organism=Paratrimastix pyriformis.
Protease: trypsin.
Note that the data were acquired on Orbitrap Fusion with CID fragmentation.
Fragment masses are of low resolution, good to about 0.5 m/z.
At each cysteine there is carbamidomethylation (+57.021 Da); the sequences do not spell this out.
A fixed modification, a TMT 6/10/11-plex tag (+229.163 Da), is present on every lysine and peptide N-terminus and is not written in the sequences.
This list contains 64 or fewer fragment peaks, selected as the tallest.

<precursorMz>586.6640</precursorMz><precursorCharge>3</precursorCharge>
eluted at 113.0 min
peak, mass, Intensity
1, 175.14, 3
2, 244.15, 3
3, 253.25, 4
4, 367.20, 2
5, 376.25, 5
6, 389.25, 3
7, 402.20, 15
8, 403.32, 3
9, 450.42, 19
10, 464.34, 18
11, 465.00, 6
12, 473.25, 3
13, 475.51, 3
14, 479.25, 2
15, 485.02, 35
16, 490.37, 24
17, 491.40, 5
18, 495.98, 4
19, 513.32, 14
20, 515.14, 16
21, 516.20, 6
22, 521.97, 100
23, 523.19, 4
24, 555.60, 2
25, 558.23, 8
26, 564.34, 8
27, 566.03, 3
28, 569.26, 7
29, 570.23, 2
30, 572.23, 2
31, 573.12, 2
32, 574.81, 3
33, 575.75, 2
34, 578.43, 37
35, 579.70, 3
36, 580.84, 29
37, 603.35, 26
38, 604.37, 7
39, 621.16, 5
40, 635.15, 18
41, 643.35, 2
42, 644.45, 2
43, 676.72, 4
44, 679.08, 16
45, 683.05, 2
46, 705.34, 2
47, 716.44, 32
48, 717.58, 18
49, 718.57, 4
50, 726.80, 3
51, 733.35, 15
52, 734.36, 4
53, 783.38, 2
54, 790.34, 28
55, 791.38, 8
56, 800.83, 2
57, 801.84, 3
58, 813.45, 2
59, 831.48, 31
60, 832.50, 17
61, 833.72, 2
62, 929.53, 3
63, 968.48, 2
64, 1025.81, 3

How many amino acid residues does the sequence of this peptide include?
14 residues long.

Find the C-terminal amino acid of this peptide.
R, arginine.

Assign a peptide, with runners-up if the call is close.
GDLAFGHDLITTLR, 99%

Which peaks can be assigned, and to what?
175.14 y1, 389.25 y3, 490.37 y4, 603.35 y5, 716.44 y6, 831.48 y7, 968.48 y8, 485.02 y8^2+, 513.32 y9^2+, 679.08 y12^2+, 402.20 b2, 515.14 b3, 733.35 b5, 790.34 b6, 464.34 b7^2+, 521.97 b8^2+, 578.43 b9^2+, 635.15 b10^2+, 473.25 y4-17, 813.45 y7-18, 558.23 a4, 705.34 a5, 580.84 precursor-18^3+, 403.32 b2 isotope, 491.40 y4 isotope, 516.20 b3 isotope, 604.37 y5 isotope, 717.58 y6 isotope, 734.36 b5 isotope, 791.38 b6 isotope, 832.50 y7 isotope